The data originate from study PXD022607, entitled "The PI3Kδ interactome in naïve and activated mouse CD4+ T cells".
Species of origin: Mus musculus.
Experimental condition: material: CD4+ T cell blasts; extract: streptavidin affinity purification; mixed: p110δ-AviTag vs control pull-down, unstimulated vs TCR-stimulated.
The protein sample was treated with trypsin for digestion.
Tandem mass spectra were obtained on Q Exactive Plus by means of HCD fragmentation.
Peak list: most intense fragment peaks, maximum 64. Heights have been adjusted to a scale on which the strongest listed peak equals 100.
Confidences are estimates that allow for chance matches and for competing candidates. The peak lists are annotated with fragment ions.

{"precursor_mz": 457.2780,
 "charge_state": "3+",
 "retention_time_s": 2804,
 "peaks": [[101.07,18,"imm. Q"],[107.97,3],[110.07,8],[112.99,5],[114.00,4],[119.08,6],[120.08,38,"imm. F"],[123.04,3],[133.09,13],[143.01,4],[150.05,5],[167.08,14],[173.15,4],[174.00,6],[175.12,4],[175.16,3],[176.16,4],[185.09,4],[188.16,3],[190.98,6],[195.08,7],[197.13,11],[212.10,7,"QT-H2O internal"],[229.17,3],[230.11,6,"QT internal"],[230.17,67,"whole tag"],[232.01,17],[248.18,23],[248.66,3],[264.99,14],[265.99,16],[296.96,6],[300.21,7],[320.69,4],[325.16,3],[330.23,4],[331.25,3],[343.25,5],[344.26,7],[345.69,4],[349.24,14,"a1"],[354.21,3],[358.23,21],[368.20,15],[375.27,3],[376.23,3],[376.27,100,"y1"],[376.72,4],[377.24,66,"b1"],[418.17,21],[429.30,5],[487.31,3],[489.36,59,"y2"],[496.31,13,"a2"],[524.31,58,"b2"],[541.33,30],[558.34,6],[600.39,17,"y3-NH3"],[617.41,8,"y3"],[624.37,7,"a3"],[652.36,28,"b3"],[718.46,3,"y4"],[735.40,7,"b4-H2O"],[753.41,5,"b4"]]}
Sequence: [+229.1629]-FFQTQIK[+229.1629]
Match confidence: confident, 99%
Modified residues: a TMT 6/10/11-plex tag on the N-terminus and a TMT 6/10/11-plex tag on K7
Formula: C60[13C]8H106N12[15N]2O15
Monoisotopic mass: 1368.8171 Da
Mass error: -3.6 ppm
Share of listed intensity explained: 60%
Cleavages seen: 6 of 6
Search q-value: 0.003
Order not fixed by the main ion series: none